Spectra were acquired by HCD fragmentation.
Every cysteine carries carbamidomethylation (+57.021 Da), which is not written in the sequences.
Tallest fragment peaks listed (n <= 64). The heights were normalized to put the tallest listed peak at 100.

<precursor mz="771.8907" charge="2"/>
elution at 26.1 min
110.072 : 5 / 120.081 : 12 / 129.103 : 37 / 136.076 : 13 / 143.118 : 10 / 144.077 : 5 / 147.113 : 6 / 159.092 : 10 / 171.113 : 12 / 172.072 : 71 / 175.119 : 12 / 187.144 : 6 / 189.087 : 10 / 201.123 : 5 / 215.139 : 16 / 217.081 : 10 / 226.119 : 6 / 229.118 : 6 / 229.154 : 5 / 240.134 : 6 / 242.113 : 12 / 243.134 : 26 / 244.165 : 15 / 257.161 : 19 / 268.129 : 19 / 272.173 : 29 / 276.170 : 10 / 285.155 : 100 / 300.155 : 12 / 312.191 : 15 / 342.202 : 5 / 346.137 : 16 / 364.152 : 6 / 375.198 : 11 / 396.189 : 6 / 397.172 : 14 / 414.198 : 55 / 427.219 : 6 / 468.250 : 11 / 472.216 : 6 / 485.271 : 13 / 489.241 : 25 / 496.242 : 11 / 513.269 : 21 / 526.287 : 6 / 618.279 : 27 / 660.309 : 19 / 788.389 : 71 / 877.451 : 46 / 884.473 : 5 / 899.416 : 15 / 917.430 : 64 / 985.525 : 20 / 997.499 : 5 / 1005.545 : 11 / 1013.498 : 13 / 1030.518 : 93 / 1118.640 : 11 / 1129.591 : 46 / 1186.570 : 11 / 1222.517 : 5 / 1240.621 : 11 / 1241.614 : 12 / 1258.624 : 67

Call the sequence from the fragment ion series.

The precursor appears at m/z 771.8907 with charge 2+; its neutral mass is 1541.767 Da.

Here is the y series, read from the C-terminus and starting from water plus a proton (19.018):
y1 147.113: +128.095 = K
y3 375.198: +228.085 = a gap that fits M + P, or N + N (order open)
y4 489.241: +114.043 = N
y5 618.279: +129.038 = E
y7 788.389: +170.110 = a gap that fits A + V, or G + L/I (order open)
y8 917.430: +129.041 = E
y9 1030.518: +113.088 = L/I
y10 1129.591: +99.073 = V
y11 1258.624: +129.033 = E
MH+ exceeds the last y ion by 284.15, corresponding to a gap that fits Q + R (order open)

b ions: N-terminus first, starting mass one proton (1.007):
b2 172.072: +171.065 = a gap that fits G + N (order open)
b3 285.155: +113.083 = L/I
b4 414.198: +129.043 = E
b5 513.269: +99.071 = V

Together the steps give [171.065]LEVLE[170.110]EN[228.085]K, with each open stretch written as its mass. Any L could be I.

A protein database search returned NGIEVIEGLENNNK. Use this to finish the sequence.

171.065: NG, 171.064 by calculation
170.110: GL, 170.106 by calculation
228.085: NN, 228.086 by calculation
Total: 1541.769 Da calculated, 1541.767 Da from the precursor.

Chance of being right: 0.99
Fragment matches: y1-H2O at 129.103 | GI-CO internal at 143.118 | a2 at 144.077 | y1 at 147.113 | GI internal at 171.113 | b2 at 172.072 | EV-CO internal at 201.123 | IE-CO internal at 215.139 | EV internal at 229.118 | IE internal at 243.134 | a3 at 257.161 | b3-NH3 at 268.129 | b3 at 285.155 | GIE internal at 300.155 | IEV internal at 342.202 | y3 at 375.198 | b4-H2O at 396.189 | b4-NH3 at 397.172 | b4 at 414.198 | y4-NH3 at 472.216 | a5 at 485.271 | y4 at 489.241 | b5-NH3 at 496.242 | b5 at 513.269 | y5 at 618.279 | y7 at 788.389 | y8-H2O at 899.416 | y8 at 917.430 | y9-NH3 at 1013.498 | y9 at 1030.518 | y10 at 1129.591 | y11-H2O at 1240.621 | y11-H2O isotope at 1241.614 | y11 at 1258.624